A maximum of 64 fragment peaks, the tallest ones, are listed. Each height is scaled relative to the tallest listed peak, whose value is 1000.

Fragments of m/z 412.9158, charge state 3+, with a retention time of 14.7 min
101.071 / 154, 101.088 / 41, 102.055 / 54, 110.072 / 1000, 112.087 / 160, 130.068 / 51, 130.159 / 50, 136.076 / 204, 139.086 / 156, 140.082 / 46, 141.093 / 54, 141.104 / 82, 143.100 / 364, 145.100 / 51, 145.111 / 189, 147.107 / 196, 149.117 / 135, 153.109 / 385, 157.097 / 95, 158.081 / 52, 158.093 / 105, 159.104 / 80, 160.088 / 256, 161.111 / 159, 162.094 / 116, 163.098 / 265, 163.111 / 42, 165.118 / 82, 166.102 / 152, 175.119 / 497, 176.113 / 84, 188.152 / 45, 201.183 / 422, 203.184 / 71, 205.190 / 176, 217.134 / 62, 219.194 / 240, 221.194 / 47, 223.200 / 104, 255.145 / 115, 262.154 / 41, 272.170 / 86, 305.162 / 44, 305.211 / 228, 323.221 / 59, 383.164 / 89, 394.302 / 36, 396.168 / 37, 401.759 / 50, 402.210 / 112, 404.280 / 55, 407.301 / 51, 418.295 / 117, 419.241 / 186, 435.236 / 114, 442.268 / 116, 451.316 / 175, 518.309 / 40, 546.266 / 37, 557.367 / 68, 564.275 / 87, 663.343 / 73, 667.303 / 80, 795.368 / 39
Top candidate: [iTRAQ8plex]-LRVEYPR
Estimated confidence: very strong
Elemental formula: C49[13C]7H93N16[15N]O14; Matched intensity: 23%; Bonds covered: 6 of 6; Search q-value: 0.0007; From protein: Serine/arginine-rich splicing factor 9 (A0A3Q1GDV9); Location: 72-78
Fragment annotation:
- 175.119: y1+
- 305.211: cleaved tag
- 136.076: imm. Y
- 112.087: imm. R-NH3
- 418.295: b1+
- 255.145: y2-NH3+
- 435.236: y3+
- 158.093: y1-NH3+
- 564.275: y4+
- 272.170: y2+
- 663.343: y5+
- 557.367: b2-NH3+
- 102.055: imm. E
- 401.759: b4++
- 546.266: y4-H2O+

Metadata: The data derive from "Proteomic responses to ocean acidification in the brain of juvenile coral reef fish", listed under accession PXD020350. The biological material was derived from Acanthochromis polyacanthus. The sample was digested using trypsin. Which instrument? Q Exactive HF.